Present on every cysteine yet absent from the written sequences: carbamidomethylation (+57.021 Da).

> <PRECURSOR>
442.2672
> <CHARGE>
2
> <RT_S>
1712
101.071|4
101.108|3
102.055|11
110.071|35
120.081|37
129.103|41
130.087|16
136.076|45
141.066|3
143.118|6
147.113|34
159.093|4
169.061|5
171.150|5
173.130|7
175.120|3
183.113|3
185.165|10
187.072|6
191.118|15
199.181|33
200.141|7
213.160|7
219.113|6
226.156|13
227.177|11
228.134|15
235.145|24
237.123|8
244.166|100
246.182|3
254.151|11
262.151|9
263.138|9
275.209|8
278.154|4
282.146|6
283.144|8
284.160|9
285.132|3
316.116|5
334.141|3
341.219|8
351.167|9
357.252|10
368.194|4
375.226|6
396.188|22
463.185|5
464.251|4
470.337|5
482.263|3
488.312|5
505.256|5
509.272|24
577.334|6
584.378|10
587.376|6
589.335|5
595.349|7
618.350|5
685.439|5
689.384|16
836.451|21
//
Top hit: EGINLIPK
ID confidence: almost certain
Chemical formula: C40H70N10O12 | Calculated mass: 882.5175 Da | Error: +2.7 ppm | Bond coverage: 6 of 7 | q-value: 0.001 | Precursor neutral mass: 882.520 Da
Identified fragments:
147.113 → y1
244.166 → y2
357.252 → y3
470.337 → y4
584.378 → y5
187.072 → b2
129.103 → y1-H2O
130.087 → y1-NH3
226.156 → y2-H2O
169.061 → b2-H2O
282.146 → b3-H2O
396.188 → b4-H2O
509.272 → b5-H2O
102.055 → a1
341.219 → internal-INL
101.108 → imm K

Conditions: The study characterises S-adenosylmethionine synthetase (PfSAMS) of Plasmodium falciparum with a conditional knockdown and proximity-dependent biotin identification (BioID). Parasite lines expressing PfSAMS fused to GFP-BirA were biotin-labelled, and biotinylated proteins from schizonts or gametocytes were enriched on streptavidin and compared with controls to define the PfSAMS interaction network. Conditions of this sample: organism: Plasmodium falciparum; strain: NF54; extract: streptavidin pull-down of biotinylated proteins; method: nanoLC-MS/MS Orbitrap Exploris 480 DDA positive mode. The protease used was trypsin. Fragmentation was carried out by HCD.